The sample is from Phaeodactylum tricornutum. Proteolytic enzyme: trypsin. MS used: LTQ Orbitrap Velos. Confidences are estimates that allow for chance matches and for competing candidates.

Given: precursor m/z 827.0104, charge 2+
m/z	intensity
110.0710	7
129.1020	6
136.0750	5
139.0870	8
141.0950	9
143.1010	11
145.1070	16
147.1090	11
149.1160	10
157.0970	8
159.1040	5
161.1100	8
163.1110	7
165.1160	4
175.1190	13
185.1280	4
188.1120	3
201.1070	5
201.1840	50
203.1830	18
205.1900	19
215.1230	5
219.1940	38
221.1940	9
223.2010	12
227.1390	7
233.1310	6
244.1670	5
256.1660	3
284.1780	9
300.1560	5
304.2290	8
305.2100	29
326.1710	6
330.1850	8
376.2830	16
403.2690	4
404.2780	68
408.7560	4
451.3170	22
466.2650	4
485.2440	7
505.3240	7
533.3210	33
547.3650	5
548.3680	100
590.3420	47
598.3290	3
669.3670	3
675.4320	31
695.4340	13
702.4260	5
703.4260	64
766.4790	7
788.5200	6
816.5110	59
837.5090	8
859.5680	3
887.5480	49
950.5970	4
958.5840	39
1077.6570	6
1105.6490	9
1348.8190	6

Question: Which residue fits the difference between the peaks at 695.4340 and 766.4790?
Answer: The observed gap, 71.0450, agrees with the residue mass of alanine (A), 71.0371.

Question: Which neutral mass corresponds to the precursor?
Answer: From (m/z − 1.00728) × 2 we get 1652.006 Da.

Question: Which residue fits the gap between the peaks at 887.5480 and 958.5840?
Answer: The gap comes to 71.0360. The residue that fits is alanine (A), residue mass 71.0371.

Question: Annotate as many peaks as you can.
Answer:
548.3680	y2
404.2780	b1
703.4260	b4
816.5110	b5
887.5480	b6
590.3420	b3
958.5840	b7
533.3210	b2
675.4320	a4
305.2100	intact tag
451.3170	y1
376.2830	a1
695.4340	y3
1105.6490	b8
837.5090	y5
505.3240	a2
766.4790	y4
1077.6570	a8
788.5200	a5
300.1560	internal EGL
185.1280	internal LA
950.5970	y6
256.1660	internal LAA

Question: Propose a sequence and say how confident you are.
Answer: [iTRAQ8plex]-VEGLLAAFPK[iTRAQ8plex]
Est. probability: 99%

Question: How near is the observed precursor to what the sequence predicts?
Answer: Calculated m/z 827.0134 implies an error of -3.6 ppm.

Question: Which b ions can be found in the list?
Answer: b1, b2, b3, b4, b5, b6, b7 and b8.

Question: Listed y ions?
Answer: y1, y2, y3, y4, y5 and y6.